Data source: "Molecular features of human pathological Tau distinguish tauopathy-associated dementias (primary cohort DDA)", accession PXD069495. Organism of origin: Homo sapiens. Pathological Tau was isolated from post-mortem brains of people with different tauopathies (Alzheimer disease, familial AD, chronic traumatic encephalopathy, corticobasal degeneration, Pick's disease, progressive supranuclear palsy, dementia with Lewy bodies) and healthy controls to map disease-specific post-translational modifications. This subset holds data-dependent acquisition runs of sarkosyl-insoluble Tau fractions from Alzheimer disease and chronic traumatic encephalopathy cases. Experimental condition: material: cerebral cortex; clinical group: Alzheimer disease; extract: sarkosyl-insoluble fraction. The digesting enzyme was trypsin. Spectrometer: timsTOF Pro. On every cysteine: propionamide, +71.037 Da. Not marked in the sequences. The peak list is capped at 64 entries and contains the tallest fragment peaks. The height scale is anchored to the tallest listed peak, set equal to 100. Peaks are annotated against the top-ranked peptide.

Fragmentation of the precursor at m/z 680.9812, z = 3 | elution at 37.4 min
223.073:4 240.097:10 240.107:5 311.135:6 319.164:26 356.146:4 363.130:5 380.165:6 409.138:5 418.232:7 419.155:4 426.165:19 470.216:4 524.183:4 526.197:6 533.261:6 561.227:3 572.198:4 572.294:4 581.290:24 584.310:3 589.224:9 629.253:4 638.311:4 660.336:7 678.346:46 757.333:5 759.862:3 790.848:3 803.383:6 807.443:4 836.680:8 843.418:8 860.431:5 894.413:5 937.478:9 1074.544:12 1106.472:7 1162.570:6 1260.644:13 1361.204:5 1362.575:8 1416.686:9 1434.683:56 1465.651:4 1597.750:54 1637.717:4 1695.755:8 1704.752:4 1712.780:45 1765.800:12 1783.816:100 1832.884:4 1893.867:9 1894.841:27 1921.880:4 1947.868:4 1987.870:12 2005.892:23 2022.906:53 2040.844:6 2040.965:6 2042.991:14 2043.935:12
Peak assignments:
1783.816 y15
1434.683 y12
1597.750 y13
678.346 y6
1712.780 y14
1894.841 b16
319.164 y3
581.290 y5
426.165 b4-H2O
1260.644 y11
1074.544 y9
1765.800 y15-H2O
240.097 b2-H2O
1893.867 y16-H2O
1416.686 y12-H2O
589.224 b5-H2O
937.478 y8
1695.755 y14-NH3
660.336 y6-H2O
418.232 y4
311.135 b3-H2O
524.183 int ADYC
1704.752 b14-H2O
572.294 y10-H2O²⁺
Likeliest peptide: EQADYCVSHMKPYVDGK
Probability correct: 99%
Runners-up: none
Modifications: only the fixed ones | Elemental formula: C88H133N23O29S2 | Calculated mass: 2039.9081 Da | Precursor error: +6.7 ppm | Matched intensity: 65% | Bond coverage: 12 of 16 | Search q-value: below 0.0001 | Source protein: Spectrin alpha chain, non-erythrocytic 1 (SPTAN1, Q13813) | Protein's organism: Homo sapiens | Order taken from the database: E1-Q2, V7-S8, M10-K11, D15-G16